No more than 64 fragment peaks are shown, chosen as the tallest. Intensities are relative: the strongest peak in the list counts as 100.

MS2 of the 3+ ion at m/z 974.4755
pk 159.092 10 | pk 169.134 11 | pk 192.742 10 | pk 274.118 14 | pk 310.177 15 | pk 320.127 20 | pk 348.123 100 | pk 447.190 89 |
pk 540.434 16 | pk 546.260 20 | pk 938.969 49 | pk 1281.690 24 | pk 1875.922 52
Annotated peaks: immonium W = 159.092 | internal SW = 274.118 | y(2)+ = 310.177 | a(3)+ = 320.127 | b(3)+ = 348.123 | b(4)+ = 447.190 | b(5)+ = 546.260 | y(17)+ = 1875.922
Peptide call: [Formyl]-STMVVSWQVPVNDGGSQVIGYHLEYK
P(correct): 0.35
Alternative assignments: none
Precursor neutral mass: 2920.405 Da

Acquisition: The material is from Mus musculus. Sample conditions: material: soleus muscle fiber sarcoplasm, laser-microdissected; extract: tryptic digest. Protease used: trypsin. Measurements were performed with Q Exactive as the instrument.